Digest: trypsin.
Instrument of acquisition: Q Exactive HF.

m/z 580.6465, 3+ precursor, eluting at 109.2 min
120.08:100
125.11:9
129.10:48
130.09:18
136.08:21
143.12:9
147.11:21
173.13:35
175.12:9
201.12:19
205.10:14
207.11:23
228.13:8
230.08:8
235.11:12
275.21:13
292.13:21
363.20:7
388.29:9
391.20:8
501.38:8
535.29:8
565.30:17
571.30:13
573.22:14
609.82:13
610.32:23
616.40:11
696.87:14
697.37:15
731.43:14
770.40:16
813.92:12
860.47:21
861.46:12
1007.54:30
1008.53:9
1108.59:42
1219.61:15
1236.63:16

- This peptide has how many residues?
  15 residues.

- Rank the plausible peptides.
  1. LSFGVQTFEDDLLKK	secure, 99%

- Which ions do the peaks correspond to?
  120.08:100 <imm(F)>
125.11:9 <?>
129.10:48 <y1-H2O+>
130.09:18 <y1-NH3+>
136.08:21 <?>
143.12:9 <?>
147.11:21 <y1+>
173.13:35 <a2+>
175.12:9 <?>
201.12:19 <b2+>
205.10:14 <int(FG)>
207.11:23 <int(SF-CO)>
228.13:8 <int(VQ)>
230.08:8 <?>
235.11:12 <int(SF)>
275.21:13 <y2+>
292.13:21 <int(SFG)>
363.20:7 <?>
388.29:9 <y3+>
391.20:8 <int(SFGV)>
501.38:8 <y4+>
535.29:8 <?>
565.30:17 <?>
571.30:13 <?>
573.22:14 <?>
609.82:13 <y10-H2O++>
610.32:23 <y10-NH3++>
616.40:11 <y5+>
696.87:14 <y12++>
697.37:15 <y12++ M+1>
731.43:14 <y6+>
770.40:16 <y13++>
813.92:12 <y14++>
860.47:21 <y7+>
861.46:12 <?>
1007.54:30 <y8+>
1008.53:9 <?>
1108.59:42 <y9+>
1219.61:15 <y10-NH3+>
1236.63:16 <y10+>

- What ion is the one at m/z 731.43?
  The peak at m/z 731.43 comes from y6+, that is, the last 6 residues (DDLLKK), charge 1+.

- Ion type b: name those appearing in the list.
  b2.

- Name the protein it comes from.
  Heme chaperone HemW (BATR1942_11060, A0ABN3ZDX4), residues 116 to 130.

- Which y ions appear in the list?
  y1, y2, y3, y4, y5, y6, y7, y8, y9, y10, y12, y13 and y14.